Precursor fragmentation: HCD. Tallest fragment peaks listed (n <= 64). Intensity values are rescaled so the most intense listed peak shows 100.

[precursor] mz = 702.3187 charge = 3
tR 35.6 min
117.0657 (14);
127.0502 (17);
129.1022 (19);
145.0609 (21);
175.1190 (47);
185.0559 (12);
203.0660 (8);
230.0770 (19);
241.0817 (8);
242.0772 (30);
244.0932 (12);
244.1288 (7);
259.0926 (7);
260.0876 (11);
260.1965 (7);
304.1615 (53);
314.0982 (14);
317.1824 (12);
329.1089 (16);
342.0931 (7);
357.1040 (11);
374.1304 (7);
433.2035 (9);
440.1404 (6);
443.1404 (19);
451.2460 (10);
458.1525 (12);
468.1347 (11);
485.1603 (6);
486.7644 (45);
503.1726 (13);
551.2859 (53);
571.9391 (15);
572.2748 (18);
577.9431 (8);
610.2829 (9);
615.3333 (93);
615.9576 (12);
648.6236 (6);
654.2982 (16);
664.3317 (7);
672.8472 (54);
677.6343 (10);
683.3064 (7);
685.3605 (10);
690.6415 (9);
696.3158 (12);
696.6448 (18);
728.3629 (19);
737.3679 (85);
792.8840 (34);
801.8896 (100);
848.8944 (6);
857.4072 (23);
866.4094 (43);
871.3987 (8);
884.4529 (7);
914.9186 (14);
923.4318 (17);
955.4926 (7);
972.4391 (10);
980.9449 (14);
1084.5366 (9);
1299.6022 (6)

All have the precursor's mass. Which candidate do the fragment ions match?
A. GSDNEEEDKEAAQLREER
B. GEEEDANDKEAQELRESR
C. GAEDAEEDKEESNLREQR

Choose A, GSDNEEEDKEAAQLREER.

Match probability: 99%
Fragment matches: 117.0657 -> a2, 127.0502 -> b2-H2O, 145.0609 -> b2, 175.1190 -> y1, 185.0559 -> internal SD-H2O, 203.0660 -> internal SD, 230.0770 -> internal DN, 241.0817 -> internal EE-H2O, 242.0772 -> b3-H2O, 244.0932 -> internal NE, 244.1288 -> internal DK, 259.0926 -> internal EE, 260.0876 -> b3, 304.1615 -> y2, 357.1040 -> b4-NH3, 374.1304 -> b4, 433.2035 -> y3, 451.2460 -> y7++, 485.1603 -> b5-H2O, 486.7644 -> y8++, 503.1726 -> b5, 551.2859 -> y9++, 572.2748 -> y4-NH3, 615.3333 -> y10++, 615.9576 -> y15+++, 654.2982 -> y16+++, 664.3317 -> y11-NH3++, 672.8472 -> y11++, 683.3064 -> y17+++, 685.3605 -> y5-NH3, 696.3158 -> precursor-H2O+++, 696.6448 -> precursor-NH3+++, 728.3629 -> y12-H2O++, 737.3679 -> y12++, 792.8840 -> y13-H2O++, 801.8896 -> y13++, 857.4072 -> y14-H2O++, 866.4094 -> y14++, 884.4529 -> y7-NH3, 914.9186 -> y15-NH3++, 923.4318 -> y15++, 955.4926 -> y8-NH3, 972.4391 -> y16-NH3++, 980.9449 -> y16++, 1084.5366 -> y9-NH3